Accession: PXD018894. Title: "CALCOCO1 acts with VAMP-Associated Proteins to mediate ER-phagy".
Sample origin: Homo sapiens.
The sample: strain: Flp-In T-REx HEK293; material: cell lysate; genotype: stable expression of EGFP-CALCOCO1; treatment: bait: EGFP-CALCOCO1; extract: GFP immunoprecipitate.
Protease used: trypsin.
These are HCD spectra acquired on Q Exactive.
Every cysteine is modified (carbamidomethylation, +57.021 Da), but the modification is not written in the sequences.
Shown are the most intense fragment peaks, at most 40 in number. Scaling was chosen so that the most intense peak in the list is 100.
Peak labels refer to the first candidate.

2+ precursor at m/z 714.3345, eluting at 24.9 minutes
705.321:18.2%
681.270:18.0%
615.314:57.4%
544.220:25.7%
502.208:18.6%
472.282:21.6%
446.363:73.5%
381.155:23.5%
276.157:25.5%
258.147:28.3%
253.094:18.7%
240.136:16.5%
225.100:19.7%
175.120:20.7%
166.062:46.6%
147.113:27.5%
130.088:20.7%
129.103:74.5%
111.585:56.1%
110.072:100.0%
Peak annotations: imm(H) 110.072, y1-H2O 129.103, b1 166.062, y2-H2O 258.147, y1 147.113, b4 544.220, y2 276.157, b3 381.155, y1-NH3 130.088, a2 225.100, b2 253.094, precursor-H2O(2+) 705.321, b5 681.270
Candidate peptides:
1. [+27.9949]-HSQYHVDGSLEK (prob. 70%)
2. HS[+27.9949]QYHVDGSLEK (prob. 15%)
Localization is not certain.
Protein match: Serine/threonine-protein phosphatase PGAM5, mitochondrial (PGAM5, Q96HS1)
Protein's organism: Homo sapiens
Measured neutral mass: 1426.654 Da